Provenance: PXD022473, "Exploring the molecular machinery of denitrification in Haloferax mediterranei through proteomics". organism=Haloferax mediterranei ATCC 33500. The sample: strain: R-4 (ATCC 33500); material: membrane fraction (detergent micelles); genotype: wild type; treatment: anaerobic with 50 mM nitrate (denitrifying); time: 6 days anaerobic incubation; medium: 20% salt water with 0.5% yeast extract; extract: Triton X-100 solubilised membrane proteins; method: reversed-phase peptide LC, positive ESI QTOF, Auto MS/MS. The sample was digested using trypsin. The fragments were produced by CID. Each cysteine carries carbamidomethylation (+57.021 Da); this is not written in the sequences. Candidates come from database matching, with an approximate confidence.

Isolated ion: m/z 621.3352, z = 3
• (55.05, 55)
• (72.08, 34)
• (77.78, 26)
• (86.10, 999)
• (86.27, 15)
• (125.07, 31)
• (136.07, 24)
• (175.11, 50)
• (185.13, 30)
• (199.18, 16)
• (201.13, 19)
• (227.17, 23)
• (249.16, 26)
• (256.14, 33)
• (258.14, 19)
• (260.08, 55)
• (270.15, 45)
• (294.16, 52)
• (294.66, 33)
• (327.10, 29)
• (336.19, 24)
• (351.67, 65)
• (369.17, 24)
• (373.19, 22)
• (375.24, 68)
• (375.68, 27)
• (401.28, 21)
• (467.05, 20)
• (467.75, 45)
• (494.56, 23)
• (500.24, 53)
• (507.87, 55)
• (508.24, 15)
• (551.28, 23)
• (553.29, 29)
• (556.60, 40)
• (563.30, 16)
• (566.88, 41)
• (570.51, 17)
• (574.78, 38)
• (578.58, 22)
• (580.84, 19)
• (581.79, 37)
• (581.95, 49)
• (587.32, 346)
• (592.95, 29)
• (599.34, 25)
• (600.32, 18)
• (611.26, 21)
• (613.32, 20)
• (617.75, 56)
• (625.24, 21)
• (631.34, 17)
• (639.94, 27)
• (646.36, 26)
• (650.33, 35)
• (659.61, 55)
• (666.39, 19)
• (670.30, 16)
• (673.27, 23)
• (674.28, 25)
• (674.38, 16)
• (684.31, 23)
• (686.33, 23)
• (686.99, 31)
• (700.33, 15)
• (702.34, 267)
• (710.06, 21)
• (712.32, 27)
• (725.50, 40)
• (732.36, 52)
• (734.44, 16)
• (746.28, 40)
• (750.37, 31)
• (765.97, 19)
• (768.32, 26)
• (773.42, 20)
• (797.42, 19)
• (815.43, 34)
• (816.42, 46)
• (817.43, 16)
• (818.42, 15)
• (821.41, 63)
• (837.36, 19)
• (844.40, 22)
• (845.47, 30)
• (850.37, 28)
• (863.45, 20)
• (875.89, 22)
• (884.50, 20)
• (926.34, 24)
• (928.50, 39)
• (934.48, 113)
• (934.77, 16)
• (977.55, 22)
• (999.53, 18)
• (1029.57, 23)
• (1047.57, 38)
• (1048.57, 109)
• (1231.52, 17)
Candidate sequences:
  IDGLSYTLALIDPDSIR	very strong
Modifications: none | Molecular formula: C83H136N20O28 | Precursor error: +0.3 ppm | Share of listed intensity explained: 50% | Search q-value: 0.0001 | Order not fixed by the main ion series: I1-D2, G3-T7, P13-D14, S15-R17
Identified fragments: Imm-L/I 86.10; y(5) 587.32; y(6) 702.34; b(9) 934.48; y(3) 375.24; y(6)²⁺ 351.67; b(7)-H2O 732.36; y(5)²⁺ 294.16; y(8) 928.50; b(10) 1047.57; y(7) 815.43; b(7) 750.37; internal-LA 185.13; b(10)-H2O 1029.57; internal-LI 227.17; b(8) 863.45; a(2) 201.13; a(3) 258.14; y(7)-H2O 797.42; y(9) 999.53; y(15)²⁺ 817.43